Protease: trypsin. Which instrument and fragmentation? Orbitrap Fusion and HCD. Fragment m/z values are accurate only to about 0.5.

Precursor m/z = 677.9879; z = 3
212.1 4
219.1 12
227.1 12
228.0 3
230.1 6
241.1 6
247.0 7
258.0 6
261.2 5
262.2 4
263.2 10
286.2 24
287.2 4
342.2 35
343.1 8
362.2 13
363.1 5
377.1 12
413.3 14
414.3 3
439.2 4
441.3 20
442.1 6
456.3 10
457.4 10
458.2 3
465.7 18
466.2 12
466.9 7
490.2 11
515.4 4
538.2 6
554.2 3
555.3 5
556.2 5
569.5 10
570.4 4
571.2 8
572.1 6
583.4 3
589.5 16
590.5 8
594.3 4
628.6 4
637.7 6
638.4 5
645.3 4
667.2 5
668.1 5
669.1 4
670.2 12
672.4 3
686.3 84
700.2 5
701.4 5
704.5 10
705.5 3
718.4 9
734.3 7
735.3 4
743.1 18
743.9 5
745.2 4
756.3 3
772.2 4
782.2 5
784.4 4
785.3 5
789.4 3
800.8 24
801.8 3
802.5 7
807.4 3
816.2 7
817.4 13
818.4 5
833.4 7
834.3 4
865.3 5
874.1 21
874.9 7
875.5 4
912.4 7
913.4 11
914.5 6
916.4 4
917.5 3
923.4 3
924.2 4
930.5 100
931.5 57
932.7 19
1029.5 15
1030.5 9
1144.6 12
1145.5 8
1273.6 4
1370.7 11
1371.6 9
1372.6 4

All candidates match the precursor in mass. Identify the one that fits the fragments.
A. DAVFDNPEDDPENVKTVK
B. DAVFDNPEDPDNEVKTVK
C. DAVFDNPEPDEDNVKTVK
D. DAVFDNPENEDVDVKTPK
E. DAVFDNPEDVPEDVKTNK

Best fit: E
b and y ions that find a matching peak: 16 for A, 16 for B, 13 for C, 13 for D and 20 for E.

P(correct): 99%
Labelled peaks: 930.5 [y8]; 686.3 [y12²⁺]; 931.5 [y8 13C]; 286.2 [b3]; 800.8 [y14²⁺]; 874.1 [y15²⁺]; 743.1 [y13²⁺]; 465.7 [y8²⁺]; 589.5 [y5]; 1029.5 [y9]; 362.2 [y3]; 1144.6 [y10]; 490.2 [y4]; 1370.7 [y12]; 913.4 [y8-NH3]; 704.5 [y6]; 1371.6 [y12 13C]; 1030.5 [y9 13C]; 1145.5 [y10 13C]; 590.5 [y5 13C]; 833.4 [y7]; 261.2 [y2]; 1273.6 [y11]; 515.4 [y9²⁺]; 834.3 [y7 13C]; 705.5 [y6 13C]